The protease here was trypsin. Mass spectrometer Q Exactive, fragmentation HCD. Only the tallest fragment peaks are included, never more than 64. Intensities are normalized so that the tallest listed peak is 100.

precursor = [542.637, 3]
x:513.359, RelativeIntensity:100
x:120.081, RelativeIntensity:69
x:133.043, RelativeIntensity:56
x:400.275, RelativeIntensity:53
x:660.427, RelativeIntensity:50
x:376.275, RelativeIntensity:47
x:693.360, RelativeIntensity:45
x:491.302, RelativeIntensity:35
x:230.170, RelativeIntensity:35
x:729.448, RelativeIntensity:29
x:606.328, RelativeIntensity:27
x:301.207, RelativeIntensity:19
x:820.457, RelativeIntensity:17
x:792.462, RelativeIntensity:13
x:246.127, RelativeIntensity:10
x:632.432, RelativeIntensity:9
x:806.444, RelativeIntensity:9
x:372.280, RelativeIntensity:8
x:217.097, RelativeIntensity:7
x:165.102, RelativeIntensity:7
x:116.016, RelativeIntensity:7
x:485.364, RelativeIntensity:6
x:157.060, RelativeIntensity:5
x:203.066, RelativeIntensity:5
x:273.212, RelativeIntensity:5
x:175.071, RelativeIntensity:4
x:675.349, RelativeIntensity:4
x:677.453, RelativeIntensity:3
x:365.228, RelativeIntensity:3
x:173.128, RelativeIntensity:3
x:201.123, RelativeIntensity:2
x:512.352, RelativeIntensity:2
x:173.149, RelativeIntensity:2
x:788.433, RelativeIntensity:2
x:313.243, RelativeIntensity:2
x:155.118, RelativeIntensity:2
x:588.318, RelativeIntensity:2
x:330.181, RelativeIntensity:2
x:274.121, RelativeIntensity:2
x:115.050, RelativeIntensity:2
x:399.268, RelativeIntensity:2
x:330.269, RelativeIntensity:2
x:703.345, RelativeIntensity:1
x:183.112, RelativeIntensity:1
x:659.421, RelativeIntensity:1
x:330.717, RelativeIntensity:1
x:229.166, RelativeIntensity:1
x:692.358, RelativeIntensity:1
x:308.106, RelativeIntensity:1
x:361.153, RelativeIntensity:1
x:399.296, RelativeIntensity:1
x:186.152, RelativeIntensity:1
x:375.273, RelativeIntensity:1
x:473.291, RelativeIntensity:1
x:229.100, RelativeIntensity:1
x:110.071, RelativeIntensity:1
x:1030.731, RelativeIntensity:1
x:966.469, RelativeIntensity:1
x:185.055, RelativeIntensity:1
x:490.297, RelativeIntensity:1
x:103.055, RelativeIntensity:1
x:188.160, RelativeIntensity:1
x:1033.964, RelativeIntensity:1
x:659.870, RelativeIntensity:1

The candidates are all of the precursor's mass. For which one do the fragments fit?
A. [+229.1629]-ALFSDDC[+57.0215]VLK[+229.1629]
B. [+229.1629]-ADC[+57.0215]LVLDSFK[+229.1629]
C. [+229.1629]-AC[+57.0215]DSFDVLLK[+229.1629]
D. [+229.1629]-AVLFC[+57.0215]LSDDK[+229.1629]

Answer: D

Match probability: 0.99
Annotation: 120.08: Imm-F, 133.04: Imm-C(cam), 173.13: int LS-CO, 175.07: int SD-CO, 183.11: int LS-H2O, 185.06: int SD-H2O, 201.12: int LS, 203.07: int SD, 230.17: whole tag, 246.13: int C[+57.0215]L-CO, 273.21: a1, 274.12: int C[+57.0215]L, 301.21: b1, 308.11: int FC[+57.0215], 361.15: int C[+57.0215]LS, 372.28: a2, 376.28: y1, 400.28: b2, 473.29: y2-H2O, 485.36: a3, 491.30: y2, 513.36: b3, 588.32: y3-H2O, 606.33: y3, 632.43: a4, 660.43: b4, 675.35: y4-H2O, 693.36: y4, 788.43: y5-H2O, 792.46: a5, 806.44: y5, 820.46: b5, 966.47: y6